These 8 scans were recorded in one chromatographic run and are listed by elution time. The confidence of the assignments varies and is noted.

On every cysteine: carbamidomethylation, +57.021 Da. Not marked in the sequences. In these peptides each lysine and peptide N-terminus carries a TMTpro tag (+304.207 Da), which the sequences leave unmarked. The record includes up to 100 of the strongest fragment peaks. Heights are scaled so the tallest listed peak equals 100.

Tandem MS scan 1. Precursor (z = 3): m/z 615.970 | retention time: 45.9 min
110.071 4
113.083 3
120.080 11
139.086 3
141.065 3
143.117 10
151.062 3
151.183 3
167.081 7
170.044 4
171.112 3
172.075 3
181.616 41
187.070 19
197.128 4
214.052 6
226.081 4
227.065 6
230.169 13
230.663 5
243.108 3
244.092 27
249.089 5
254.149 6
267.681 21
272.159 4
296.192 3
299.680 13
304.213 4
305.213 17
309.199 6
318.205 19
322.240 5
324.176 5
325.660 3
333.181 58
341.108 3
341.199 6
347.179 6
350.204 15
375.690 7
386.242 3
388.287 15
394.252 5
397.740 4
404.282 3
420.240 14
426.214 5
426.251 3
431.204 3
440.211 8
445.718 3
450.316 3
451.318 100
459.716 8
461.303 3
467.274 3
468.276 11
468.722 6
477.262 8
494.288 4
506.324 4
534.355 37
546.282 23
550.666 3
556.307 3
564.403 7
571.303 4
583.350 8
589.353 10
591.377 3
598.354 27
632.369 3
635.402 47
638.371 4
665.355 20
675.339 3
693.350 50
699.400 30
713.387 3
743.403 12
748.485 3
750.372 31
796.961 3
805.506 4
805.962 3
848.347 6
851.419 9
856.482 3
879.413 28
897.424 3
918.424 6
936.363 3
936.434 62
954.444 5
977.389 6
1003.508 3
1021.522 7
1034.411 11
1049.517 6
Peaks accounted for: 451.32 (y1), 936.43 (b7-H3PO4), 693.35 (b4-H3PO4), 635.40 (y3-CH4SO), 534.36 (y2-CH4SO), 750.37 (b5-H3PO4), 699.40 (y3), 879.41 (b6-H3PO4), 244.09 (int GEG), 598.35 (y2), 546.28 (b3-H3PO4), 267.68 (y2-CH4SO^2), 187.07 (int GE), 318.21 (y3-CH4SO^2), 305.21 (whole tag), 350.20 (y3^2), 420.24 (b1), 299.68 (y2^2), 120.08 (immonium F), 1034.41 (b7), 143.12 (int GL-CO), 477.26 (b2), 254.15 (int GLT-H2O), 1049.52 (b8-H3PO4), 341.20 (y3-H2O^2), 848.35 (b5), 977.39 (b6), 249.09 (int TM(+15.99)), 226.08 (int GEG-H2O), 397.74 (y4-H2O^2), 272.16 (int GLT), 805.51 (y5-CH4SO), 748.49 (y4-CH4SO), 426.25 (y5-H2O^2), 171.11 (int GL)
Suggested sequence: DGS(+79.97)FGEGLTM(+15.99)K
How sure: firm
Other possibilities: -
Explained intensity: 62% | Bond coverage: 8 of 10 | Taxon: Homo sapiens

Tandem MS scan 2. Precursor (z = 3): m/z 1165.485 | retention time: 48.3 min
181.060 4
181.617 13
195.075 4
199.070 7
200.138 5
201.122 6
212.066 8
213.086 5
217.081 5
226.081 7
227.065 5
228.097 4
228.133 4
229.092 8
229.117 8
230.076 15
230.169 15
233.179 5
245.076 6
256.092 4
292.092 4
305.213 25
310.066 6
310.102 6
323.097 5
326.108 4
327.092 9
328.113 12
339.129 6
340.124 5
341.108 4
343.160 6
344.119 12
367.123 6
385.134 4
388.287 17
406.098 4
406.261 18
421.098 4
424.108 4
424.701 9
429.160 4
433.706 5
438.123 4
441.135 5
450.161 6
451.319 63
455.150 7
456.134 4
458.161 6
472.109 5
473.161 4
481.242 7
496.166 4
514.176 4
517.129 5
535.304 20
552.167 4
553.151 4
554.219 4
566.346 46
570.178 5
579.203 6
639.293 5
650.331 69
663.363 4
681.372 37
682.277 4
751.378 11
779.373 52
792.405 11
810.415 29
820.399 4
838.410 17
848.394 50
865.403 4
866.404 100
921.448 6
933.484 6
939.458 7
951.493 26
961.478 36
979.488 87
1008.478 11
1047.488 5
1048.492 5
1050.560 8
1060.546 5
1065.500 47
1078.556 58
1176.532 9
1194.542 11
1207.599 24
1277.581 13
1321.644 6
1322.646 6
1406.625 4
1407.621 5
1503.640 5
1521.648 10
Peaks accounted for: 866.40 (b5), 979.49 (b6), 650.33 (b3), 451.32 (y1), 1078.56 (b7), 779.37 (b4), 848.39 (b5-H2O), 1065.50 (y7-H3PO4), 566.35 (y2), 681.37 (y3), 961.48 (b6-H2O), 810.42 (y4), 951.49 (a6), 305.21 (whole tag), 1207.60 (b8), 535.30 (b2), 406.26 (b1), 838.41 (a5), 230.08 (int ND), 344.12 (int NND), 1008.48 (y6-H3PO4), 792.41 (y4-H2O), 1194.54 (y8-H3PO4), 751.38 (a4), 229.12 (int VE), 1050.56 (a7), 229.09 (int NN), 199.07 (int ES-H2O), 939.46 (y5), 245.08 (int ED), 201.12 (int SL), 1322.65 (b9 M+1), 343.16 (int VEN), 1321.64 (b9), 921.45 (y5-H2O), 458.16 (int NNDN), 1060.55 (b7-H2O), 217.08 (int ES), 200.14 (int NI-CO), 227.07 (int ED-H2O), 228.13 (int NI), 663.36 (y3-H2O), 473.16 (int ENND)
Suggested sequence: TEDESLVENNDNIDET(+79.97)EGS(+79.97)EEDDK
How sure: firm
Other possibilities: -
Explained intensity: 74% | Bond coverage: 14 of 23 | Taxon: Homo sapiens

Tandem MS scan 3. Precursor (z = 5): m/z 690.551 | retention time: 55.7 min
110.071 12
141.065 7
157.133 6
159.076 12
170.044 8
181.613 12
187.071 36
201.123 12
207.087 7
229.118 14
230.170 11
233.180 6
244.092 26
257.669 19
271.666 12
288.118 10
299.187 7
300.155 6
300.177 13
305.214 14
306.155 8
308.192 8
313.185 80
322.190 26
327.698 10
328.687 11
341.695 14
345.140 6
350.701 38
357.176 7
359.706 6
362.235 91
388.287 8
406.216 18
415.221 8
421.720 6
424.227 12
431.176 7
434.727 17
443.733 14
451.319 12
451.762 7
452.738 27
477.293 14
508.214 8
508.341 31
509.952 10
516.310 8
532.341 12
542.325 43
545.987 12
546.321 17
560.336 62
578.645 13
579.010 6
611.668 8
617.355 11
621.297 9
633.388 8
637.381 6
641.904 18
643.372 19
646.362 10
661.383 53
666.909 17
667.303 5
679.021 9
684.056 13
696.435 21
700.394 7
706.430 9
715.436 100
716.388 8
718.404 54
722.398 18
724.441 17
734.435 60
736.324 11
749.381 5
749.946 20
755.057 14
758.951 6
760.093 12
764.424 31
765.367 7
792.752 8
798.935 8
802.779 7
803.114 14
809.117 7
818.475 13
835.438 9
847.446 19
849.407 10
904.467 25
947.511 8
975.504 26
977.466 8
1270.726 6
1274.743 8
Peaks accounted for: 715.44 (y8-H3PO4^2), 362.24 (b1), 560.34 (b3), 734.44 (y4), 718.40 (b5), 661.38 (b4), 542.33 (b3-H2O), 187.07 (int GE), 508.34 (y2), 764.42 (y8^2), 975.50 (b8), 244.09 (int GEG), 904.47 (b7), 847.45 (b6), 643.37 (b4-H2O), 666.91 (y7-H3PO4^2), 305.21 (whole tag), 229.12 (int LD), 110.07 (immonium H), 201.12 (int LS), 532.34 (a3), 451.32 (y1), 159.08 (int TG), 288.12 (int TGE), 509.95 (y8^3), 415.22 (int LSDV), 798.94 (y9-H3PO4^2), 947.51 (a8), 633.39 (a4), 141.07 (int TG-H2O), 357.18 (int PTTG), 431.18 (int DLSD), 700.39 (b5-H2O), 300.16 (int PTT), 345.14 (int TGEG), 637.38 (y3), 749.38 (y14^3)
Suggested sequence: GPTTGEGALDLSDVHS(+79.97)PPKS(+79.97)PEGK
How sure: good
Other possibilities: GPTTGEGALDLS(+79.97)DVHSPPKS(+79.97)PEGK (speculative)
Same sequence; the site is what is uncertain.
Explained intensity: 52% | Bond coverage: 13 of 23 | Taxon: Homo sapiens

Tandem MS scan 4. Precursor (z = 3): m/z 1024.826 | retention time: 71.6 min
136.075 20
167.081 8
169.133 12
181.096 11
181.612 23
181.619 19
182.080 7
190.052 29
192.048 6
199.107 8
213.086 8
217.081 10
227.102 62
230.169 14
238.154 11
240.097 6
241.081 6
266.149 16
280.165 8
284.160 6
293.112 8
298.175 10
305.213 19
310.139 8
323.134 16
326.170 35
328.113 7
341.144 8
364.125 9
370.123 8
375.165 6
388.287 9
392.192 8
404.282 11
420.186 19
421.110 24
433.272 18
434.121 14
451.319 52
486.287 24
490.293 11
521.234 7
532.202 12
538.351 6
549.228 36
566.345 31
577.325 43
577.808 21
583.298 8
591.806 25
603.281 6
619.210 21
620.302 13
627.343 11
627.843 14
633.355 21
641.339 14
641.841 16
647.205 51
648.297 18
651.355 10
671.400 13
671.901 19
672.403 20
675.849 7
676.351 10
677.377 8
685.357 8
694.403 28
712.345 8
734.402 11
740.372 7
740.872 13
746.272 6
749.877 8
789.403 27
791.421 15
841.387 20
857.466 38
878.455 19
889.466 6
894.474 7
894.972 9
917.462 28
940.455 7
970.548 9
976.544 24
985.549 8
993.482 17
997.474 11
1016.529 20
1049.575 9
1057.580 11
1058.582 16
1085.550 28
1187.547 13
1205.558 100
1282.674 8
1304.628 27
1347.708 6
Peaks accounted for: 451.32 (y1), 577.33 (b3), 857.47 (y4), 566.35 (y2), 917.46 (b6), 1085.55 (b8-H3PO4), 694.40 (y3), 789.40 (b5), 136.08 (immonium Y), 1016.53 (b7), 305.21 (whole tag), 433.27 (b1), 266.15 (int PVS-H2O), 1057.58 (y6), 490.29 (b2), 364.13 (int VS(+79.97)P), 970.55 (y5), 341.14 (int PDQ), 677.38 (y3-NH3), 284.16 (int PVS), 889.47 (a6)
Suggested sequence: QGSPDQVS(+79.97)PVSEMTSTSLYQDK
How sure: firm
Other possibilities: -
Explained intensity: 26% | Bond coverage: 12 of 21 | Taxon: Homo sapiens

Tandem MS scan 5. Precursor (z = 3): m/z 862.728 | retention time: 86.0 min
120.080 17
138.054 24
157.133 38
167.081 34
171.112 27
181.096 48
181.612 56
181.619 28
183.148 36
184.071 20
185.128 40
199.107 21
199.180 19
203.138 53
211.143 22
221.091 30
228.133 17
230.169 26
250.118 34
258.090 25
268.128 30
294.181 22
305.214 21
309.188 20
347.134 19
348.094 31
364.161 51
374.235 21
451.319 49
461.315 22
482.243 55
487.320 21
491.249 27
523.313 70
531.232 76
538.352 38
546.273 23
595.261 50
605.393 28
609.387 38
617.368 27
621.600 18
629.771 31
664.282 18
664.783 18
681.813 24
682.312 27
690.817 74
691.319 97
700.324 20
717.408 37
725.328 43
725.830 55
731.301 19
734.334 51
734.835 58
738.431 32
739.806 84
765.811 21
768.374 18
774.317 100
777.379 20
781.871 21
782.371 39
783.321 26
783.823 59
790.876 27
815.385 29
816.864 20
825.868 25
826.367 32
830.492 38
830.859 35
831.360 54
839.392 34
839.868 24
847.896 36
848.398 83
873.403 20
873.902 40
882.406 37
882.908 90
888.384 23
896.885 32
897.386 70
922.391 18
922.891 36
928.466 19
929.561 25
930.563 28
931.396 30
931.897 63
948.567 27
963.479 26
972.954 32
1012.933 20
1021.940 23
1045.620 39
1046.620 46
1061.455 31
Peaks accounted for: 774.32 (b12-H2O^2), 691.32 (b11-H3PO4^2 M+1), 739.81 (b11^2), 531.23 (b7^2), 690.82 (b11-H3PO4^2), 931.90 (b15-H3PO4^2 M+1), 734.84 (b12-H3PO4^2 M+1), 482.24 (b7-H3PO4^2), 831.36 (b13-H2O^2 M+1), 203.14 (y2), 734.33 (b12-H3PO4^2), 595.26 (b8^2), 185.13 (y2-H2O), 847.90 (b14-H3PO4^2), 830.86 (b13-H2O^2), 896.89 (b14^2), 1061.46 (b7), 629.77 (b9-H2O^2), 931.40 (b15-H3PO4^2), 617.37 (b3-H3PO4), 790.88 (b13-H3PO4^2), 963.48 (b7-H3PO4), 783.32 (b12^2), 839.87 (b13^2), 546.27 (b8-H3PO4^2), 461.32 (b1), 305.21 (whole tag), 309.19 (b3-H3PO4^2)
Suggested sequence: RSS(+79.97)SSGDQSSDSLNS(+79.97)PTLLAL
How sure: tentative
Other possibilities: RS(+79.97)SSSGDQSSDSLNS(+79.97)PTLLAL (speculative); RSSSS(+79.97)GDQSSDSLNS(+79.97)PTLLAL (speculative); RSSS(+79.97)SGDQSSDSLNS(+79.97)PTLLAL (speculative)
Same sequence; the site is what is uncertain.
Taxon: Homo sapiens

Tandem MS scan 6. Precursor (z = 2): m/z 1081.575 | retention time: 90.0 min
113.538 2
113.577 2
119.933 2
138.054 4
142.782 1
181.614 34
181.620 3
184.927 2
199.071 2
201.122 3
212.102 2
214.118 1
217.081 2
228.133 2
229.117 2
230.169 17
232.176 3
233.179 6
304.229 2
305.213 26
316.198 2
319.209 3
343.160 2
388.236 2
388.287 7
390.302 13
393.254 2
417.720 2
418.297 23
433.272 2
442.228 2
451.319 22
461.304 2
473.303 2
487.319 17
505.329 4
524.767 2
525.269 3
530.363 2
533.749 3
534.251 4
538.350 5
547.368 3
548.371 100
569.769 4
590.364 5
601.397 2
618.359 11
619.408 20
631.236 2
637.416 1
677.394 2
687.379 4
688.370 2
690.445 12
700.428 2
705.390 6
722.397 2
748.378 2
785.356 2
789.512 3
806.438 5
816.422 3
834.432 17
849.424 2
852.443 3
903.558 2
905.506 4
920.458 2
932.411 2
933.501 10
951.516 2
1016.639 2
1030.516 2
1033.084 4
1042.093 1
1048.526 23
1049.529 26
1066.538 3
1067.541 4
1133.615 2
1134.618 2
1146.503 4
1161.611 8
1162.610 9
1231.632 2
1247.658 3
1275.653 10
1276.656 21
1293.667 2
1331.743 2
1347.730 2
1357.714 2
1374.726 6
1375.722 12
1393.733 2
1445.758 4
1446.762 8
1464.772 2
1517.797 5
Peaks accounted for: 548.37 (y2), 305.21 (whole tag), 1049.53 (b7-H3PO4 M+1), 1048.53 (b7-H3PO4), 418.30 (b1), 451.32 (y1), 619.41 (y3), 487.32 (b2-H3PO4), 834.43 (b5-H3PO4), 390.30 (a1), 690.45 (y4), 618.36 (b3-H3PO4), 1275.65 (b9-H3PO4), 933.50 (b6-H3PO4), 1162.61 (b8-H3PO4 M+1), 1161.61 (b8-H3PO4), 705.39 (b4-H3PO4), 1374.73 (b10-H3PO4), 1146.50 (b7), 1445.76 (b11-H3PO4), 789.51 (y5), 201.12 (int EV-CO), 903.56 (y6), 343.16 (int DLN), 442.23 (int VDLN), 228.13 (int LN), 229.12 (int EV), 932.41 (b5), 1016.64 (y7), 530.36 (y2-H2O), 199.07 (int SE-H2O), 785.36 (b4-H2O), 601.40 (y3-H2O), 217.08 (int SE), 214.12 (int NV)
Suggested sequence: IS(+79.97)MSEVDLNVAAPK
How sure: tentative
Other possibilities: ISMS(+79.97)EVDLNVAAPK (tentative)
Same sequence; the site is what is uncertain.
Taxon: Homo sapiens

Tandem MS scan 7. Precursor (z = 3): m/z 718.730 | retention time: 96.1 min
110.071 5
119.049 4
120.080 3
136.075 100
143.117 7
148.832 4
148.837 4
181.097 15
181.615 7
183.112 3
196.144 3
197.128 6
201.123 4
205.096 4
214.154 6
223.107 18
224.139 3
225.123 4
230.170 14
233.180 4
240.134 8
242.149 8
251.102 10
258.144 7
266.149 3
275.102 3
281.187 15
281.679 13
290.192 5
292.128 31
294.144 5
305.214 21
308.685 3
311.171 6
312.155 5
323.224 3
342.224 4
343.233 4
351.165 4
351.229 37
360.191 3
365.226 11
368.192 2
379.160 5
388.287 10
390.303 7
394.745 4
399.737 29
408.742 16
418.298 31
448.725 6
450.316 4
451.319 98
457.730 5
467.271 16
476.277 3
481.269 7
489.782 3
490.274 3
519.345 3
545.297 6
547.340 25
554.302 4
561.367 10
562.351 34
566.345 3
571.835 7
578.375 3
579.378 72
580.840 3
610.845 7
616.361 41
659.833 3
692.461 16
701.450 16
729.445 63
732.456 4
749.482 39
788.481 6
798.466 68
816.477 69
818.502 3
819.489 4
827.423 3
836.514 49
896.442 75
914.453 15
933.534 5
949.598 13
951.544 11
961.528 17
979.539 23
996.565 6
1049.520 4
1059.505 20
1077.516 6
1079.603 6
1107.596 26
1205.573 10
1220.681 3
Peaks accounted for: 136.08 (immonium Y), 451.32 (y1), 896.44 (b5-H2O), 579.38 (y2), 816.48 (b5-H3PO4), 729.45 (b4-H3PO4), 836.51 (y5), 616.36 (b3-H3PO4), 749.48 (y4), 562.35 (y2-NH3), 418.30 (b1), 292.13 (int YQ), 1107.60 (b7-H3PO4), 547.34 (b2), 979.54 (b6-H3PO4), 305.21 (whole tag), 1059.51 (b6-H2O), 223.11 (int SY-CO), 692.46 (y3), 914.45 (b5), 281.68 (y2-NH3^2), 949.60 (y6), 561.37 (y2-H2O), 1205.57 (b7), 251.10 (int SY), 240.13 (int LSG-H2O), 242.15 (int QL), 390.30 (a1), 258.14 (int LSG), 1077.52 (b6), 214.15 (int QL-CO), 290.19 (y2^2), 379.16 (int SYQ), 201.12 (int LS), 819.49 (y5-NH3), 732.46 (y4-NH3), 1049.52 (a6), 1220.68 (b8-H3PO4), 818.50 (y5-H2O), 827.42 (b4), 183.11 (int LS-H2O), 519.35 (a2)
Suggested sequence: LES(+79.97)LSYQLSGLQK
How sure: firm
Other possibilities: -
Explained intensity: 68% | Bond coverage: 11 of 12 | Taxon: Homo sapiens

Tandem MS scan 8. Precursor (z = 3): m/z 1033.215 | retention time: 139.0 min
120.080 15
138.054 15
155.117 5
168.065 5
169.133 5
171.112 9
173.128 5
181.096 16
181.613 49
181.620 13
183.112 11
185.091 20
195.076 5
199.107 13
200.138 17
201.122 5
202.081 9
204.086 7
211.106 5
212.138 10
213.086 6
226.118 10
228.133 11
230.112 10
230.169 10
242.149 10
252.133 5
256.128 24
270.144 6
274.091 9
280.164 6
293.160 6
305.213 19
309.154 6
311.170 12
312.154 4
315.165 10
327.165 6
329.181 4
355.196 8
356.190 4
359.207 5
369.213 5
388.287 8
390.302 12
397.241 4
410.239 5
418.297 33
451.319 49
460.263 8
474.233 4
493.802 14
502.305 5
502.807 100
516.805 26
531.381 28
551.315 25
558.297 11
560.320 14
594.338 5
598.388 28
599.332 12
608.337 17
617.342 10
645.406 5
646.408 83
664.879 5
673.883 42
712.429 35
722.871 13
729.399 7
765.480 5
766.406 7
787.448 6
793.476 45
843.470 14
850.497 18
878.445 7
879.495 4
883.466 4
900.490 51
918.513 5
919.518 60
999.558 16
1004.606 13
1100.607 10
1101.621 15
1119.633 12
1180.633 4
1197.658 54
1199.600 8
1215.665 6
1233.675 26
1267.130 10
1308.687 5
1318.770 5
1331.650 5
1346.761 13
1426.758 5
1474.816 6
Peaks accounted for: 646.41 (b3), 919.52 (b6-H3PO4), 1197.66 (y8), 900.49 (y5), 451.32 (y1), 793.48 (b4), 712.43 (y3), 418.30 (b1), 598.39 (y2), 531.38 (b2), 1233.68 (b9-H3PO4), 305.21 (whole tag), 850.50 (b5), 200.14 (int NL-CO), 999.56 (y6), 181.10 (int PT-H2O), 120.08 (immonium F), 843.47 (y4), 1346.76 (b10-H3PO4), 199.11 (int PT), 1119.63 (b8-H3PO4), 390.30 (a1), 599.33 (y8^2), 311.17 (int QVT-H2O), 183.11 (int LS-H2O), 228.13 (int NL), 242.15 (int LQ), 226.12 (int QP), 315.17 (int LSN), 1100.61 (y7), 230.11 (int TQ), 171.11 (int PT-CO), 202.08 (int SN), 1199.60 (b8-H2O), 355.20 (int PTVG), 327.17 (int TQP), 1474.82 (b11-H3PO4), 309.15 (int TQP-H2O), 201.12 (int LS), 173.13 (int LS-CO), 1426.76 (y10), 1331.65 (b9), 1308.69 (y9-NH3), 765.48 (a4), 1180.63 (y8-NH3), 356.19 (int NLQ), 329.18 (int QVT), 883.47 (y5-NH3)
Suggested sequence: LLDFGS(+79.97)LSNLQVTQPTVGMNFK
How sure: firm
Other possibilities: -
Explained intensity: 57% | Bond coverage: 15 of 21 | Taxon: Homo sapiens

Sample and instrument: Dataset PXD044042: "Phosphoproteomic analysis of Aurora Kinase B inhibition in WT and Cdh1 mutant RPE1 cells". Organism of origin: Homo sapiens. Conditions of this sample: strain: RPE1; material: cells; tmt mix: wild type and Cdh1 mutant, barasertib and untreated. The digest was prepared with trypsin. Spectra from Orbitrap Eclipse, fragmentation method HCD.